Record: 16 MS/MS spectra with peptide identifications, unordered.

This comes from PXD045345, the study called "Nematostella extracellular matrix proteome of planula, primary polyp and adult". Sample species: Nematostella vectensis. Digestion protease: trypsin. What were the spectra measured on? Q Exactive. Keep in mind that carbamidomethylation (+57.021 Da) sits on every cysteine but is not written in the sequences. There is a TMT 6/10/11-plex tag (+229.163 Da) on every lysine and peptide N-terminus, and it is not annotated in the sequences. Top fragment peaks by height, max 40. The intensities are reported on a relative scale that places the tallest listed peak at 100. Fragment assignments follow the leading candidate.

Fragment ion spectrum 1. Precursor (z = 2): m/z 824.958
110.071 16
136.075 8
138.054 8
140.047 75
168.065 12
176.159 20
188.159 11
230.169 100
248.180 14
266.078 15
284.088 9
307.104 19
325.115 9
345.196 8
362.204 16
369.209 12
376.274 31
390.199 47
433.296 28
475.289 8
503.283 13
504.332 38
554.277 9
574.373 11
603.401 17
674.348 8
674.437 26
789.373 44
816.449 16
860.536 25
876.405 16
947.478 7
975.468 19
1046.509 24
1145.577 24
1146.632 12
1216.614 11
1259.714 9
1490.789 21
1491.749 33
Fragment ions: {"whole tag": 230.169, "a1": 362.204, "y1": 376.274, "b1": 390.199, "y2": 433.296, "a2": 475.289, "b2": 503.283, "y3": 504.332, "y4": 603.401, "b4": 674.348, "y5": 674.437, "b5": 789.373, "prec-NH3^2+": 816.449, "y7": 860.536, "b6": 876.405, "a7": 947.478, "b7": 975.468, "b8": 1046.509, "b9": 1145.577, "y10": 1146.632, "b10": 1216.614, "y11": 1259.714}
Peptide candidates:
* CLGNDSVAVAGK (very high, 99%)

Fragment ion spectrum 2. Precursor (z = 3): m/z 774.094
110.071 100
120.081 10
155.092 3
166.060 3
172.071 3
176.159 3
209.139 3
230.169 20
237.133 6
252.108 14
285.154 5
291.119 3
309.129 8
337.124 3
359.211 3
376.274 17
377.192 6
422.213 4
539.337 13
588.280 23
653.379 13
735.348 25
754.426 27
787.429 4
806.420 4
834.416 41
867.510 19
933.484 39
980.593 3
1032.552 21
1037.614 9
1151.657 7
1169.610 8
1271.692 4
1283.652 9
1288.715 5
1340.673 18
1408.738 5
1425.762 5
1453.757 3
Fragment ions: {"immonium H": 110.071, "immonium F": 120.081, "internal NG": 172.071, "internal VH-CO": 209.139, "whole tag": 230.169, "internal VH": 237.133, "internal HN": 252.108, "internal NGI": 285.154, "internal HNG": 309.129, "b1": 359.211, "y1": 376.274, "internal HNGI": 422.213, "y2": 539.337, "b3": 588.280, "y3": 653.379, "b4": 735.348, "y4": 754.426, "a5": 806.420, "b5": 834.416, "y5": 867.510, "b6": 933.484, "y6": 980.593, "b7": 1032.552, "y7": 1037.614, "y8": 1151.657, "b8": 1169.610, "y9-NH3": 1271.692, "b9": 1283.652, "y9": 1288.715, "b10": 1340.673, "a11": 1425.762, "b11": 1453.757}
Peptide candidates:
* ENDFVVVHNGIITNYK (very high, 99%)

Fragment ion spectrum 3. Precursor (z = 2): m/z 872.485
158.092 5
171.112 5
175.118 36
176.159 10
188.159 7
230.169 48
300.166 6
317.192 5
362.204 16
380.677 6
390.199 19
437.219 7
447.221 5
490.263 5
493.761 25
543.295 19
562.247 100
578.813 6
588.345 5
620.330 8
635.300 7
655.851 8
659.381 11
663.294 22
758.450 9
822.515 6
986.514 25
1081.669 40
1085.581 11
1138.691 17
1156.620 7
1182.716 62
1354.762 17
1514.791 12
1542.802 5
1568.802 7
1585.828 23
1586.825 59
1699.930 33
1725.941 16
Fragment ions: {"y1-NH3": 158.092, "internal VA": 171.112, "y1": 175.118, "whole tag": 230.169, "y3-NH3": 300.166, "y3": 317.192, "a1": 362.204, "b1": 390.199, "b2": 447.221, "b3": 562.247, "y6": 588.345, "a4": 635.300, "y7": 659.381, "b4": 663.294, "y8": 758.450, "b7": 986.514, "y11": 1081.669, "b8": 1085.581, "b9": 1156.620, "y12": 1182.716, "y14": 1354.762}
Peptide candidates:
* CGDTPILVATAVAAR (very high, 99%)

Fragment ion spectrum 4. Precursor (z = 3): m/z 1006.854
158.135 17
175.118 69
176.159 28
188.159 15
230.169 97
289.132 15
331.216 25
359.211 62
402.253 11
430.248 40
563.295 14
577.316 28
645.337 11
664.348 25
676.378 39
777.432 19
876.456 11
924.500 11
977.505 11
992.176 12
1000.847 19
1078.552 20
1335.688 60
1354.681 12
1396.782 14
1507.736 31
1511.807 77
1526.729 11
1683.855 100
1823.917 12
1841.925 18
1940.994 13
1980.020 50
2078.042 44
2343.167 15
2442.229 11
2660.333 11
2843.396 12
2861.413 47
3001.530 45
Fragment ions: {"y1": 175.118, "whole tag": 230.169, "y2-NH3": 289.132, "a1": 331.216, "b1": 359.211, "a2": 402.253, "b2": 430.248, "y5": 563.295, "b3": 577.316, "internal DKDG": 645.337, "b4": 664.348, "y6": 676.378, "b5": 777.432, "y8": 876.456, "b6": 924.500, "y9": 977.505, "prec-H2O^3+": 1000.847, "y10": 1078.552, "y13": 1335.688, "b8": 1396.782, "y15": 1507.736, "b9": 1511.807, "b11": 1683.855, "b13-H2O": 1823.917, "b13": 1841.925, "b14": 1940.994, "y17": 1980.020, "b18": 2343.167, "y21": 2442.229, "y23": 2660.333}
Peptide candidates:
* EAFSLFDKDGDGTVTTAELGTVMR (very high, 99%)

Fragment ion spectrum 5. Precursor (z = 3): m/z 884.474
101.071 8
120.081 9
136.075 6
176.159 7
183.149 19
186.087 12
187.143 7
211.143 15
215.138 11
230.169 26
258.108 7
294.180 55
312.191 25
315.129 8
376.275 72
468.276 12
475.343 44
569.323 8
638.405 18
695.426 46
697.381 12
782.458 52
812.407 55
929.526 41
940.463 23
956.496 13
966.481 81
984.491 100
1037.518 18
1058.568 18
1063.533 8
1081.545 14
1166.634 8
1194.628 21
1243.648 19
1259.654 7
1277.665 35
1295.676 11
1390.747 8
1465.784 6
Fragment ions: {"immonium Q": 101.071, "immonium F": 120.081, "immonium Y": 136.075, "internal PL-CO": 183.149, "internal GQ": 186.087, "internal LT-CO": 187.143, "internal PL": 211.143, "internal LT": 215.138, "whole tag": 230.169, "internal QE": 258.108, "internal TPL-H2O": 294.180, "internal TPL": 312.191, "internal QDA": 315.129, "y1": 376.275, "b2": 468.276, "y2": 475.343, "b3": 569.323, "y3": 638.405, "y4": 695.426, "b4": 697.381, "y5": 782.458, "b5": 812.407, "y6": 929.526, "a7": 956.496, "b7-H2O": 966.481, "b7": 984.491, "y7": 1058.568, "b8-H2O": 1063.533, "b8": 1081.545, "a9": 1166.634, "b9": 1194.628, "y9": 1243.648, "b10-H2O": 1277.665, "b10": 1295.676, "b11-H2O": 1390.747, "b12": 1465.784}
Peptide candidates:
* THTQDATPLTLGQEFSGYVK (very high, 99%)

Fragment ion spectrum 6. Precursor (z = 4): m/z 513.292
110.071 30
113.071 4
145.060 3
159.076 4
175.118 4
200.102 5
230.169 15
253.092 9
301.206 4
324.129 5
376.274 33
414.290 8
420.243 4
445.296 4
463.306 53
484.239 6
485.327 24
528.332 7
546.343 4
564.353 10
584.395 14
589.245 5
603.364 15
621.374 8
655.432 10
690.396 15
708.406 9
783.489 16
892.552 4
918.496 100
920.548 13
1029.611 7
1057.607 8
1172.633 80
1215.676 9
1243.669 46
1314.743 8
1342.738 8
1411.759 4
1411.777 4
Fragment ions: {"immonium H": 110.071, "internal SG": 145.060, "internal GT": 159.076, "internal AQ": 200.102, "whole tag": 230.169, "internal HD": 253.092, "b1": 301.206, "internal HDA": 324.129, "y1": 376.274, "b2": 414.290, "y2-H2O": 445.296, "y2": 463.306, "b3": 485.327, "y3-H2O": 546.343, "y3": 564.353, "b4": 584.395, "y4-H2O": 603.364, "y4": 621.374, "b5": 655.432, "y5-H2O": 690.396, "y5": 708.406, "b6": 783.489, "a7": 892.552, "b7": 920.548, "a8": 1029.611, "b8": 1057.607, "b9": 1172.633, "a10": 1215.676, "b10": 1243.669, "a11": 1314.743, "b11": 1342.738, "b12-H2O": 1411.759}
Peptide candidates:
* ALAVAQHHDAVSGTSK (very high, 99%)

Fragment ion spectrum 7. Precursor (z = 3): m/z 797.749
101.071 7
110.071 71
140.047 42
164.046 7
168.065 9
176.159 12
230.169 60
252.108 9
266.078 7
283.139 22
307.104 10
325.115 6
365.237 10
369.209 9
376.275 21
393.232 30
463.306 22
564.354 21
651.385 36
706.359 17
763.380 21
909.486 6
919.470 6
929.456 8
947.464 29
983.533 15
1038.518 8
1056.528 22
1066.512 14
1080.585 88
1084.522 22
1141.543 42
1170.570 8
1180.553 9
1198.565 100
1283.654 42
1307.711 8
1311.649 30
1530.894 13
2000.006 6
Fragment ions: {"immonium Q": 101.071, "immonium H": 110.071, "whole tag": 230.169, "internal HGG": 252.108, "internal PGQ": 283.139, "a1": 365.237, "y1": 376.275, "b1": 393.232, "y2": 463.306, "y3": 564.354, "y4": 651.385, "b4": 706.359, "b5": 763.380, "y6-NH3": 909.486, "a7": 919.470, "b7-H2O": 929.456, "b7": 947.464, "y7": 983.533, "a8": 1056.528, "b8-H2O": 1066.512, "y8": 1080.585, "b8": 1084.522, "b9": 1141.543, "a10": 1170.570, "b10-H2O": 1180.553, "b10": 1198.565, "a11": 1283.654, "y11": 1307.711, "b11": 1311.649}
Peptide candidates:
* YPSEGPSHGGLPGQFSTSK (very high, 99%)

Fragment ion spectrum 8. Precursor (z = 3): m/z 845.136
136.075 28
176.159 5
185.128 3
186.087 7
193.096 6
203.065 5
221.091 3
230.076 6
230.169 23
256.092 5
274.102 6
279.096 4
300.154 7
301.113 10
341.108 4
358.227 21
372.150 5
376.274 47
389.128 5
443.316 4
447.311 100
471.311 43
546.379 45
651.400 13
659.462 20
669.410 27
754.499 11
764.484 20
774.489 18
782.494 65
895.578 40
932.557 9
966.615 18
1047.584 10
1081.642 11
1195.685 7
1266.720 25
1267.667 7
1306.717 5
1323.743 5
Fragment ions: {"immonium Y": 136.075, "internal IA": 185.128, "internal NA": 186.087, "internal GY-CO": 193.096, "internal DS": 203.065, "internal GY": 221.091, "internal DN": 230.076, "whole tag": 230.169, "internal DSA-H2O": 256.092, "internal DSA": 274.102, "internal YD": 279.096, "internal IAD": 300.154, "internal ADN": 301.113, "b1": 358.227, "internal ADNA": 372.150, "y1": 376.274, "internal DSAD": 389.128, "a2": 443.316, "y2": 447.311, "b2": 471.311, "y3": 546.379, "b4-H2O": 651.400, "y4": 659.462, "b4": 669.410, "a5": 754.499, "b5-H2O": 764.484, "y5": 774.489, "b5": 782.494, "b6": 895.578, "y7": 932.557, "b7": 966.615, "y8": 1047.584, "b8": 1081.642, "b9": 1195.685, "b10": 1266.720, "y10": 1267.667, "b11-NH3": 1306.717, "b11": 1323.743}
Peptide candidates:
* QLPTIIADNAGYDSADLVAK (very high, 99%)

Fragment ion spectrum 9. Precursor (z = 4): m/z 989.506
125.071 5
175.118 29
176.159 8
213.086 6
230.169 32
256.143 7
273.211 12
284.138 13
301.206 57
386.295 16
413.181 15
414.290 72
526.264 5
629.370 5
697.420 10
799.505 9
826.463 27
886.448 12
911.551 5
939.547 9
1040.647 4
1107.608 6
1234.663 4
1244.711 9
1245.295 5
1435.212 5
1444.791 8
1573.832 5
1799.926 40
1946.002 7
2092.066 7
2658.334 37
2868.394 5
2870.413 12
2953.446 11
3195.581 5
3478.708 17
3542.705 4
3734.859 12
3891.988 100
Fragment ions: {"y1": 175.118, "internal PD": 213.086, "whole tag": 230.169, "internal PW-CO": 256.143, "a1": 273.211, "internal PW": 284.138, "b1": 301.206, "a2": 386.295, "internal PWE": 413.181, "b2": 414.290, "internal LPWE": 526.264, "y6": 629.370, "b4": 697.420, "b5": 826.463, "y20^3+": 886.448, "a6": 911.551, "b6": 939.547, "b9-CH4SO": 1234.663, "y9": 1244.711, "y22^2+": 1435.212, "y11": 1444.791, "y12": 1573.832, "y14": 1799.926, "b15-CH4SO": 2092.066}
Peptide candidates:
* ALPWEIM[Oxidation]PDLYFYRDPEEAEKEEQAALAR (high, 90%)

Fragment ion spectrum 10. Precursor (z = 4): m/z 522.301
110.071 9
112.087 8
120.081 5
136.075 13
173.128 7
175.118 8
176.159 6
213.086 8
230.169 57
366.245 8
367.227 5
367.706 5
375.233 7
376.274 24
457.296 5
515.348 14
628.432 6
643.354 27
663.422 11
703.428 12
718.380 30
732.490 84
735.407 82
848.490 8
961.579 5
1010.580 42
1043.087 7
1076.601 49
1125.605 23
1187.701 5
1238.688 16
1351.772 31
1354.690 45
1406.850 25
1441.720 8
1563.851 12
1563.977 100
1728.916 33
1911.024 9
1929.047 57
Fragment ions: {"immonium H": 110.071, "immonium R-NH3": 112.087, "immonium Y": 136.075, "internal PD": 213.086, "whole tag": 230.169, "b1": 367.227, "y1": 376.274, "y2-NH3": 515.348, "y3-NH3": 628.432, "b4-NH3": 718.380, "y4": 732.490, "b4": 735.407, "b5": 848.490, "b6": 961.579, "y6": 1010.580, "b7": 1076.601, "y7": 1125.605, "y8": 1238.688, "y9": 1351.772, "b9": 1354.690, "b10": 1441.720, "y11": 1563.851}
Peptide candidates:
* HRPDLIDYDSLRK (very high, 99%)

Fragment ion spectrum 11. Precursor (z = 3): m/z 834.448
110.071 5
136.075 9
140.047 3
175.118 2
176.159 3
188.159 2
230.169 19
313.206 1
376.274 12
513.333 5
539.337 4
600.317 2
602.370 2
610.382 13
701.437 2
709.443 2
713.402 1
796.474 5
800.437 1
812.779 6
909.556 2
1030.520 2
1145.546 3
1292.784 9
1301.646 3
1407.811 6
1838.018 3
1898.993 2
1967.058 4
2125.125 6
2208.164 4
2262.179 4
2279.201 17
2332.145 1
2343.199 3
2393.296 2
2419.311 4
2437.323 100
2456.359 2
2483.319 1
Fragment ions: {"immonium Y": 136.075, "whole tag": 230.169, "y1": 376.274, "y2": 539.337, "b4-CH4SO": 600.317, "y4": 709.443, "b5-CH4SO": 713.402, "y5": 796.474, "b6-CH4SO": 800.437, "y6": 909.556, "b8-CH4SO": 1030.520, "b9-CH4SO": 1145.546, "y9": 1292.784, "b10-CH4SO": 1301.646, "y10": 1407.811, "y14": 1838.018, "b16-CH4SO": 1898.993, "y15": 1967.058, "y17": 2125.125}
Peptide candidates:
* M[Oxidation]GTELSTEDRNLLSVAYK (very high, 99%)

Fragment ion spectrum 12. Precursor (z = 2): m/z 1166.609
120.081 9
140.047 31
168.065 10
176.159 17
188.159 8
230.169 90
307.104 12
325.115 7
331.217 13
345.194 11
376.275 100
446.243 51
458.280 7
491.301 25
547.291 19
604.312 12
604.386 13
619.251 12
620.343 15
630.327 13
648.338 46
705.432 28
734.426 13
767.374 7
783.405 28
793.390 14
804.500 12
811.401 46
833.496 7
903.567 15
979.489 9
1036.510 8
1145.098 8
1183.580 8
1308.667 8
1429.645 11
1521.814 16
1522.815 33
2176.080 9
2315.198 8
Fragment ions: {"immonium F": 120.081, "whole tag": 230.169, "b1": 331.217, "y1": 376.275, "b2": 446.243, "y2": 491.301, "b3": 547.291, "y3": 604.386, "internal PAGFMD": 619.251, "a4": 620.343, "b4-H2O": 630.327, "b4": 648.338, "y4": 705.432, "a5": 783.405, "b5-H2O": 793.390, "y5": 804.500, "b5": 811.401, "y6": 903.567, "b7": 979.489, "b8": 1036.510, "b9": 1183.580, "b11": 1429.645, "y12": 1521.814}
Peptide candidates:
* TDTTYPAGFMDVVTIDK (very high, 99%)

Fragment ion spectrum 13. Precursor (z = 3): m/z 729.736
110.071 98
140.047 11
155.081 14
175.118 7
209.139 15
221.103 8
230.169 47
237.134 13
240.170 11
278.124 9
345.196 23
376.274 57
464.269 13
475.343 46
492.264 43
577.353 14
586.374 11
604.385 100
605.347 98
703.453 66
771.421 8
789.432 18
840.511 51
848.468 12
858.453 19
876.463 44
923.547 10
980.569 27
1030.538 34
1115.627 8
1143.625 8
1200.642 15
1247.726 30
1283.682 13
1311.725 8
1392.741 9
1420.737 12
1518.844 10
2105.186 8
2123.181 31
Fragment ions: {"immonium H": 110.071, "internal PG": 155.081, "internal HV-CO": 209.139, "whole tag": 230.169, "internal HV": 237.134, "b1": 345.196, "y1": 376.274, "a2": 464.269, "y2": 475.343, "b2": 492.264, "a3": 577.353, "y3-H2O": 586.374, "y3": 604.385, "b3": 605.347, "y4": 703.453, "b5-H2O": 771.421, "b5": 789.432, "y5": 840.511, "y14^2+": 848.468, "b6-H2O": 858.453, "b6": 876.463, "y6-CH4SO": 923.547, "y7-CH4SO": 980.569, "b8": 1030.538, "a9": 1115.627, "b9": 1143.625, "b10": 1200.642, "y10-CH4SO": 1247.726, "b11-CH4SO": 1283.682, "y10": 1311.725, "b12-CH4SO": 1420.737, "y13-CH4SO": 1518.844}
Peptide candidates:
* DFLPSSPGIGM[Oxidation]HVEVK (very high, 99%)

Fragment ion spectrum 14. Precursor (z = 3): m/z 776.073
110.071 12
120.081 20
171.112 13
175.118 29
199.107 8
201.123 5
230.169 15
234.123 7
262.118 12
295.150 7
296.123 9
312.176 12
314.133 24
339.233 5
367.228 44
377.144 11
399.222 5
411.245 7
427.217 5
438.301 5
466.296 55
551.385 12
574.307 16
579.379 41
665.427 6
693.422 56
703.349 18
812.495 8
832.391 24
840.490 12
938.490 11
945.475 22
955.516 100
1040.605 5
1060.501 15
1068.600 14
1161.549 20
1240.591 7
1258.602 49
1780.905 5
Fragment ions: {"immonium H": 110.071, "immonium F": 120.081, "internal PT-CO": 171.112, "y1": 175.118, "internal PT": 199.107, "whole tag": 230.169, "internal NF-CO": 234.123, "internal NF": 262.118, "y2-NH3": 295.150, "internal PTD-H2O": 296.123, "y2": 312.176, "internal PTD": 314.133, "a1": 339.233, "b1": 367.228, "internal NFD": 377.144, "y3": 411.245, "internal DLPT": 427.217, "a2": 438.301, "b2": 466.296, "a3": 551.385, "y4": 574.307, "b3": 579.379, "a4": 665.427, "b4": 693.422, "y5": 703.349, "a5": 812.495, "y6": 832.391, "b5": 840.490, "b6-NH3": 938.490, "y7": 945.475, "b6": 955.516, "a7": 1040.605, "y8": 1060.501, "b7": 1068.600, "y9": 1161.549, "y10-H2O": 1240.591, "y10": 1258.602}
Peptide candidates:
* HVINFDLPTDIEEYVHR (very high, 99%)

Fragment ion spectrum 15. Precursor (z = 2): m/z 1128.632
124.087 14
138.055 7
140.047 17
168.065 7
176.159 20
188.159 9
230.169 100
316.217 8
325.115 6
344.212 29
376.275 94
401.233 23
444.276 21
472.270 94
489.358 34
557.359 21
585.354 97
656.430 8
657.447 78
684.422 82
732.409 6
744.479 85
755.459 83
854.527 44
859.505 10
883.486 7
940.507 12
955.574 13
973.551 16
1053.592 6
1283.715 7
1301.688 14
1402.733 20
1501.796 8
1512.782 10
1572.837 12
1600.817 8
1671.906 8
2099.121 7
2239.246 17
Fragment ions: {"whole tag": 230.169, "a1": 316.217, "b1": 344.212, "y1": 376.275, "b2": 401.233, "a3": 444.276, "b3": 472.270, "y2": 489.358, "a4": 557.359, "b4": 585.354, "a5": 656.430, "y4": 657.447, "b5": 684.422, "y5": 744.479, "b6": 755.459, "b7": 854.527, "y6": 859.505, "b8": 955.574, "y7": 973.551, "b12": 1283.715, "y11": 1301.688, "y12": 1402.733, "y13": 1501.796, "b14": 1512.782, "y14": 1572.837, "y15": 1671.906}
Peptide candidates:
* NGAIVAVTGDGVNDSPALK (very high, 99%)

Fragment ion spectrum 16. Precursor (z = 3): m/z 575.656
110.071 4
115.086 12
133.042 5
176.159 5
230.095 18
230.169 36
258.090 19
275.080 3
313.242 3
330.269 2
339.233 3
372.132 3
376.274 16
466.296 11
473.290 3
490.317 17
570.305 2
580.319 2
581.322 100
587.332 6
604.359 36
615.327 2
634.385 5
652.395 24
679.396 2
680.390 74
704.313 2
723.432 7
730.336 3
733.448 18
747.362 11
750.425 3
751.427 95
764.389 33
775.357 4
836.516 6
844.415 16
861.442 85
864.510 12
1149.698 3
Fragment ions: {"immonium H": 110.071, "immonium C(cam)": 133.042, "internal PC-CO": 230.095, "whole tag": 230.169, "internal PC": 258.090, "internal CN": 275.080, "a1": 339.233, "internal PCN": 372.132, "y1": 376.274, "b2": 466.296, "y2-NH3": 473.290, "y2": 490.317, "b3": 581.322, "y3-NH3": 587.332, "y3": 604.359, "a4": 652.395, "b4": 680.390, "a5": 723.432, "y4-NH3": 747.362, "b5": 751.427, "y4": 764.389, "a6": 836.516, "y5-NH3": 844.415, "y5": 861.442, "b6": 864.510}
Peptide candidates:
* HVDVAIPCNNK (very high, 99%)